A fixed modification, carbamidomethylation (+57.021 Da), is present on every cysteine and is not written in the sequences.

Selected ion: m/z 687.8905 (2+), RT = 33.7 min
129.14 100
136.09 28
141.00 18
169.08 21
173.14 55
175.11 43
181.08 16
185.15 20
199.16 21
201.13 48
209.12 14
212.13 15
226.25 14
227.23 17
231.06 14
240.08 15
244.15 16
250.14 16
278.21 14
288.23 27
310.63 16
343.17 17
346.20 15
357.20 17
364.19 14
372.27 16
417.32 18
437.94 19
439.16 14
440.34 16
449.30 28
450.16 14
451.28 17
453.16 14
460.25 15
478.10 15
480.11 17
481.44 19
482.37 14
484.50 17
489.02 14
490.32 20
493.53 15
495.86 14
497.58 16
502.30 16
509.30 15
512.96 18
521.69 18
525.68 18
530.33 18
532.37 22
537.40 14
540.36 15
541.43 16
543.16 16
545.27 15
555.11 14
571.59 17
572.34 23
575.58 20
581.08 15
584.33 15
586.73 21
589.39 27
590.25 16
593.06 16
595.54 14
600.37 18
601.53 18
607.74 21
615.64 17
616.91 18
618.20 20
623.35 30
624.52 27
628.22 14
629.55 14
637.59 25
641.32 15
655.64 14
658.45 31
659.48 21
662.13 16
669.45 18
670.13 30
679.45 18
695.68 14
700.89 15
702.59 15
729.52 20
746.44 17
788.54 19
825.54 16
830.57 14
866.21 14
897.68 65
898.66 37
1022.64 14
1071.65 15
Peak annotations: 129.14 = y1-18, 897.68 = y9, 173.14 = a2, 201.13 = b2, 898.66 = y9 M+1, 658.45 = y6, 136.09 = imm. Y, 729.52 = y7, 417.32 = y4, 346.20 = y3 or b3-18, 545.27 = y5, 460.25 = b4-18, 478.10 = b4, 364.19 = b3, 830.57 = b8
ID: TVYNPAALKAAQK
Confidence in the match: confident, 99%
Alternatives: none in contention
Calculated mass: 1373.7667 Da
Mass error: -0.2 ppm
Intensity explained: 24%
Bond coverage: 7 of 12
Protein: RNA-binding protein 26 (Rbm26, Q6NZN0)
Position in protein: 702-714
Species: Mus musculus
Order not shown by the fragments: T1-V2, P5-A6, A10-K13

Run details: Sample organism: Mus musculus. Protease: trypsin. Fragments were measured at unit resolution, so match them within 0.5 m/z.